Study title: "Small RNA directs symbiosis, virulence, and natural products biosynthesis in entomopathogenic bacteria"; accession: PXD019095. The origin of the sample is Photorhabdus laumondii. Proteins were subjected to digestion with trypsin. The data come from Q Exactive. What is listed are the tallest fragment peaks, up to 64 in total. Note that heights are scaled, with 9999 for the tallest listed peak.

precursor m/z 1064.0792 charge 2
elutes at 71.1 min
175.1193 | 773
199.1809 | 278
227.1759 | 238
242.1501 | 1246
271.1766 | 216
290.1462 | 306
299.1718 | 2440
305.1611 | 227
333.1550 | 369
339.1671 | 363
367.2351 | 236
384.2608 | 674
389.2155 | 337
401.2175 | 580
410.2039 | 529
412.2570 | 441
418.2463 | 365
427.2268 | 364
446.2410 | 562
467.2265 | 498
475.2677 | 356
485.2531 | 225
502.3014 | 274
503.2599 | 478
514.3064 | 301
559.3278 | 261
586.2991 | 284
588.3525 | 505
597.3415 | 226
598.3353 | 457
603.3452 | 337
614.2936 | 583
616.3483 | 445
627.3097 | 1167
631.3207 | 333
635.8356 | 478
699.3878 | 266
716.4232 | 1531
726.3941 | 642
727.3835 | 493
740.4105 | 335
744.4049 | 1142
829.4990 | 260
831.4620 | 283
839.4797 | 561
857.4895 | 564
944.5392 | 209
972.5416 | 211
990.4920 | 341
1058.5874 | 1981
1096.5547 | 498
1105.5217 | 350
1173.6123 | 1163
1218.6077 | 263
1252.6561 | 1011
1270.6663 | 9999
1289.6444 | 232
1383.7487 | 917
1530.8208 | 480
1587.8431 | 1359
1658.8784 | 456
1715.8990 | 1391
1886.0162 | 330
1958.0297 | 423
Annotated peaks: y11+ at 1270.67 | b3+ at 299.17 | y9+ at 1058.59 | y16+ at 1715.90 | y14+ at 1587.84 | b2+ at 242.15 | y10+ at 1173.61 | b8+ at 744.40 | y11-H2O+ at 1252.66 | y12+ at 1383.75 | y1+ at 175.12 | a4+ at 384.26 | b8-H2O+ at 726.39 | b9+ at 857.49 | b9-H2O+ at 839.48 | b8-NH3+ at 727.38 | y13+ at 1530.82 | y11++ at 635.84 | y15+ at 1658.88 | b4+ at 412.26 | int(GAGF) at 333.16 | y5+ at 603.35 | y3+ at 389.22 | y18+ at 1886.02 | y2+ at 290.15 | y7+ at 831.46 | y4+ at 502.30 | a9+ at 829.50 | b7+ at 597.34 | a3+ at 271.18 | y8+ at 944.54
Shortlist: {"IQGIGAGFIPDNLDLTLVDR": "99%"}
Modified residues: none
Calculated mass: 2126.1372 Da
Mass error: +3.1 ppm
Matched intensity: 69%
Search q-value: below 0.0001
From protein: Cysteine synthase (cysK, A0A6L9JIC4)
Protein positions: 226-245
Protein's organism: Photorhabdus laumondii
Residues whose order the peaks leave open: I1-Q2, D14-L15